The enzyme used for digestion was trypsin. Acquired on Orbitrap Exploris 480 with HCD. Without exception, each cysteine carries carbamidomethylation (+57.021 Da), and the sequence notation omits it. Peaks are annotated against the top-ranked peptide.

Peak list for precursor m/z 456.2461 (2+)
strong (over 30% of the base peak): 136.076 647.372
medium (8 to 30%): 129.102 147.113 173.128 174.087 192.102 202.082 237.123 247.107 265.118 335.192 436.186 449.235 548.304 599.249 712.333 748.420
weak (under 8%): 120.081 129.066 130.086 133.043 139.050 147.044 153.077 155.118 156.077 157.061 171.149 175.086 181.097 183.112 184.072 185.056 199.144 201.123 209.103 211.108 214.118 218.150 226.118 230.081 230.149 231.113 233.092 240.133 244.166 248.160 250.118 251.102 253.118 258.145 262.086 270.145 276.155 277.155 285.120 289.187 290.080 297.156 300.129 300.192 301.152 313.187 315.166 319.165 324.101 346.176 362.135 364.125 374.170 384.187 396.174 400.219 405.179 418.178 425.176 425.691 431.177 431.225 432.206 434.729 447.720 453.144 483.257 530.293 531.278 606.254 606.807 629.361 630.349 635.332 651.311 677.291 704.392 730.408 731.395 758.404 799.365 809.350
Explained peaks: 147.113 y1 +K, 248.160 y2 +T, 335.192 y3 +S, 449.235 y4 +N, 548.304 y5 +V, 647.372 y6 +V, 748.420 y7 +T, 265.118 b2 +YT, 129.102 y1-H2O, 130.086 y1-NH3, 230.149 y2-H2O, 431.225 y4-H2O, 432.206 y4-NH3, 530.293 y5-H2O, 531.278 y5-NH3, 629.361 y6-H2O, 630.349 y6-NH3, 730.408 y7-H2O, 731.395 y7-NH3, 247.107 b2-H2O, 346.176 b3-H2O, 237.123 a2, 171.149 internal-VV-CO, 173.128 internal-TV-CO, 174.087 internal-NS-CO, 183.112 internal-TV-H2O, 184.072 internal-NS-H2O, 199.144 internal-VV, 201.123 internal-TV, 202.082 internal-NS, 214.118 internal-VN, 300.192 internal-TVV, 301.152 internal-VNS, 313.187 internal-VVN, 400.219 internal-VVNS, 136.076 imm Y
Assignment: YTVVNSTK (confidence 99%)
Elemental formula: C40H66N10O14
Theoretical neutral mass: 910.4760 Da
Error: +1.8 ppm
Explained intensity: 65%
Cleavages seen: 7 of 7
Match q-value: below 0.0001
Measured neutral mass: 910.478 Da
Residues whose order the peaks leave open: none